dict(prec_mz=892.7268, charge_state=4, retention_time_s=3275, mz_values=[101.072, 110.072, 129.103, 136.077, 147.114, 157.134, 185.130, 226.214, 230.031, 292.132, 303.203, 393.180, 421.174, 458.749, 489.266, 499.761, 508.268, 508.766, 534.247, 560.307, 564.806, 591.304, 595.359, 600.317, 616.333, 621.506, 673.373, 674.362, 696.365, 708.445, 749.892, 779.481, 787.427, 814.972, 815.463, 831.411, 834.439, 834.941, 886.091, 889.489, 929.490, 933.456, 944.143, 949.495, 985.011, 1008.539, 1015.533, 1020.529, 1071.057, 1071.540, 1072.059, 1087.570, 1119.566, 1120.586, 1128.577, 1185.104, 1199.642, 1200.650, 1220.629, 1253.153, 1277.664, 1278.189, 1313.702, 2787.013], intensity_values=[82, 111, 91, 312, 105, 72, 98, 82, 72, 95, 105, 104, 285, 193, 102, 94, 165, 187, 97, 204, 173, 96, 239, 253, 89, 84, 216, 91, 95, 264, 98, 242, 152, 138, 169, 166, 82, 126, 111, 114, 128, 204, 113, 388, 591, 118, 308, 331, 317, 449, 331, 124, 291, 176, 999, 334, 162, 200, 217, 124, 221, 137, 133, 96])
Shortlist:
  AGYEPGKQIALAIDTAATELYRDGIYNLAGEGVK (90%)
PTMs: none
Error: +14.7 ppm
Bonds covered: 20 of 33
Protein match: Enolase (eno, A0A8S0W6A8)
Observed mass: 3566.878 Da
Order taken from the database: A1-Y3, P5-Q8, I9-A10, T18-E19, L20-Y21, R22-D23, I25-Y26, N27-L28, G30-E31, G32-V33
Peaks accounted for: a_2 (101.07), y_1-H2O (129.10), imm. Y (136.08), y_1 (147.11), int(IA-CO) (157.13), int(IA) (185.13), b_3 (292.13), y_3 (303.20), a_4 (393.18), b_4 (421.17), y_5 (489.27), b_10-NH3²⁺ (499.76), b_10²⁺ (508.27), b_10²⁺ 13C (508.77), y_6 (560.31), b_11²⁺ (564.81), int(PGKQIA) (595.36), b_12²⁺ (600.32), y_13²⁺ (696.37), y_8 (787.43), b_8 (831.41), y_15²⁺ (834.44), y_15²⁺ 13C (834.94), y_9-NH3 (933.46), y_17²⁺ (949.50), y_18²⁺ (985.01), b_10 (1015.53), y_19²⁺ (1020.53), y_20²⁺ (1071.06), y_21-H2O²⁺ (1119.57), y_11 (1120.59), y_21²⁺ (1128.58), y_22²⁺ (1185.10), b_12 (1199.64), b_12 13C (1200.65), y_23²⁺ (1220.63), b_24²⁺ (1253.15)

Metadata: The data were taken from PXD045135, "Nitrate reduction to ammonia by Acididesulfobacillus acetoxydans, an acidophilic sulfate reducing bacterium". Material from Acididesulfobacillus acetoxydans was analysed. Sample conditions: strain: DSM 29876; material: cells; medium: anoxic basal medium with glycerol and yeast extract; time: mid-exponential phase; treatment: nitrate as electron acceptor (20 mM nitrate). The proteins had been digested by trypsin. How were the spectra acquired? On Orbitrap Exploris 480, using HCD.